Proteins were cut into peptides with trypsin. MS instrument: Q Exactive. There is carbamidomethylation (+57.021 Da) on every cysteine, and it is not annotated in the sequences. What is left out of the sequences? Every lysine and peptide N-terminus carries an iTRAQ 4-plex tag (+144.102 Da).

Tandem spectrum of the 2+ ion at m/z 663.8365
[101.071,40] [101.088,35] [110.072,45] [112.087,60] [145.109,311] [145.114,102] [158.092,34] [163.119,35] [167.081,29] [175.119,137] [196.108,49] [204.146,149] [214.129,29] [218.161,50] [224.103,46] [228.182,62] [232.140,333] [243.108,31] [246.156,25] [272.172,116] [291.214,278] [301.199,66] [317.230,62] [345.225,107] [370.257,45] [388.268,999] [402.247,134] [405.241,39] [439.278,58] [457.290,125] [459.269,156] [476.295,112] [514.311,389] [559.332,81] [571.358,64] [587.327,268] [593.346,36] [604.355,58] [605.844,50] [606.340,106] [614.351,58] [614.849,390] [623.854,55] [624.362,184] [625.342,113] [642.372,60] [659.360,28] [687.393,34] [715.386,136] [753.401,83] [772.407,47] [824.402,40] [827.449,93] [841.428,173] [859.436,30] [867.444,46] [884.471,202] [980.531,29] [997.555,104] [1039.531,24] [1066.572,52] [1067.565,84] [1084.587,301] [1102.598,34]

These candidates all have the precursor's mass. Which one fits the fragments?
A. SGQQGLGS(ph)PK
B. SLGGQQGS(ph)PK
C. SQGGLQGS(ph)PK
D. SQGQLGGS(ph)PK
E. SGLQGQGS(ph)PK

It is B, SLGGQQGS(ph)PK. Matches among the b and y ions: 5 for A, 9 for B, 6 for C, 5 for D and 7 for E.

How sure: 0.99
Peak identities: 101.071 -> Imm-Q; 145.109 -> cleaved tag; 204.146 -> a1; 232.140 -> b1; 243.108 -> internal GGQ; 291.214 -> y1; 317.230 -> a2; 345.225 -> b2; 370.257 -> y2-H2O; 388.268 -> y2; 402.247 -> b3; 457.290 -> y3-H3PO4; 459.269 -> b4; 514.311 -> y4-H3PO4; 559.332 -> a5; 587.327 -> b5; 614.849 -> prec-H3PO4 2+; 642.372 -> y5-H3PO4; 687.393 -> a6; 715.386 -> b6; 772.407 -> b7; 827.449 -> y7-H3PO4; 841.428 -> b8-H3PO4; 884.471 -> y8-H3PO4; 997.555 -> y9-H3PO4